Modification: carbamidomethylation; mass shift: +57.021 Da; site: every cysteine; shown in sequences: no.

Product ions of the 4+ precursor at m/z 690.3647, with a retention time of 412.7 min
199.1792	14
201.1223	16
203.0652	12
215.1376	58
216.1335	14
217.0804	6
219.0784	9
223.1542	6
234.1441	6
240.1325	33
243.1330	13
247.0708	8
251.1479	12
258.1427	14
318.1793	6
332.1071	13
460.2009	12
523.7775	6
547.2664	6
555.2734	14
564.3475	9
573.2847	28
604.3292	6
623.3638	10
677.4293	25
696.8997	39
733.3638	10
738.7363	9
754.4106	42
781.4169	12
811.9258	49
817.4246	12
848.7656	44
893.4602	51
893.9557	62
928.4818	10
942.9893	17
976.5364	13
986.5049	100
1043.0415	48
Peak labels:
564.3475: y(4)
677.4293: y(5) +I
976.5364: y(8) +PSD
623.3638: y(10)²⁺ +LR
696.8997: y(11)²⁺ +F
754.4106: y(12)²⁺ +D
811.9258: y(13)²⁺ +D
893.4602: y(14)²⁺ +Y
942.9893: y(15)²⁺ +V
986.5049: y(16)²⁺ +S
1043.0415: y(17)²⁺ +I
781.4169: y(19)³⁺ +EK
848.7656: y(21)³⁺ +SD
215.1376: b(2) +TL
201.1223: LS internal
203.0652: SD internal
240.1325: EK-H2O internal
258.1427: EK internal
332.1071: SDE internal
460.2009: SDEK internal
893.9557: y(14)²⁺ isotope
Best hit: TLSDEKISVYDDFLRPSDIYLLR
Est. probability: 0.99
Theoretical neutral mass: 2757.4225 Da; Backbone bonds with an ion: 13 of 22; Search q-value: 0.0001; Source protein: Prolyl 4-hydroxylase alpha subunit domain-containing protein (TRIADDRAFT_64015, B3RZJ9); Observed mass: 2757.430 Da; Order not shown by the fragments: T1-L2, S3-D4, E5-K6, L14-R15, P16-D18, Y20-R23

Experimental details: Organism of origin: Trichoplax sp. H2. Conditions of this sample: material: whole animals. Digestion: trypsin. Spectra were acquired by HCD fragmentation; the instrument was Q Exactive.